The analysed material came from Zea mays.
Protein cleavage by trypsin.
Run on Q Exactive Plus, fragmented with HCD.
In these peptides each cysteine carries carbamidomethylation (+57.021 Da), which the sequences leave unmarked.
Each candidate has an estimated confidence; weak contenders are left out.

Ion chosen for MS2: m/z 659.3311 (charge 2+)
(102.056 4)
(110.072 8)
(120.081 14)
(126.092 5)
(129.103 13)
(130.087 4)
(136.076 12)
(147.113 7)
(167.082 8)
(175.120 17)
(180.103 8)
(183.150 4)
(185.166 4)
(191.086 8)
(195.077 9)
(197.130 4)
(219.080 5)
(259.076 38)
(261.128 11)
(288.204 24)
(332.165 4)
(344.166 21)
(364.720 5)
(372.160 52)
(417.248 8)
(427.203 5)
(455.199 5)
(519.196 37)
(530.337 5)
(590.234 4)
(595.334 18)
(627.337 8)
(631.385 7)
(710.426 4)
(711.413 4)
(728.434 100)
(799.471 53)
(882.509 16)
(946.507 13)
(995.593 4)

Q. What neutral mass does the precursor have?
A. 1316.648 Da, found by subtracting 1.00728 from the m/z and multiplying the difference by 2.

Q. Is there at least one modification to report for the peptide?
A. Yes, it is modified: cyclisation to pyroglutamate on the N-terminus, oxidation on M2 and oxidation on M4.

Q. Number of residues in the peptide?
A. 11 residues in total.

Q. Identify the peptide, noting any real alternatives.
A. (pyro)-QM(ox)IM(ox)APTLELR
Match probability: 0.99
Could also be: none found

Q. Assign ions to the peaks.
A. 728.434 [y6+] | 799.471 [y7+] | 372.160 [b3+] | 259.076 [b2+] | 519.196 [b4+] | 288.204 [y2+] | 344.166 [a3+] | 175.120 [y1+] | 882.509 [y8-CH4SO+] | 946.507 [y8+] | 261.128 [int M(ox)I] | 195.077 [b2-CH4SO+] | 191.086 [int M(ox)A-CO] | 417.248 [y3+] | 627.337 [parent-CH4SO++] | 631.385 [y5+] | 219.080 [int M(ox)A] | 530.337 [y4+] | 364.720 [y6++] | 455.199 [b4-CH4SO+] | 102.056 [immonium E] | 995.593 [y9-CH4SO+] | 710.426 [y6-H2O+] | 711.413 [y6-NH3+] | 590.234 [b5+] | 332.165 [int IM(ox)A]

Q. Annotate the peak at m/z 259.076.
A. The m/z 259.076 peak is b2+, meaning the first 2 residues (QM), charge 1+.

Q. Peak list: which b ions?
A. b2, b3, b4 and b5.

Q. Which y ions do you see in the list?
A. y1, y2, y3, y4, y5, y6, y7 and y8.

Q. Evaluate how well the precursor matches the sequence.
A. From the calculated m/z, 659.3307, an error of +0.6 ppm follows.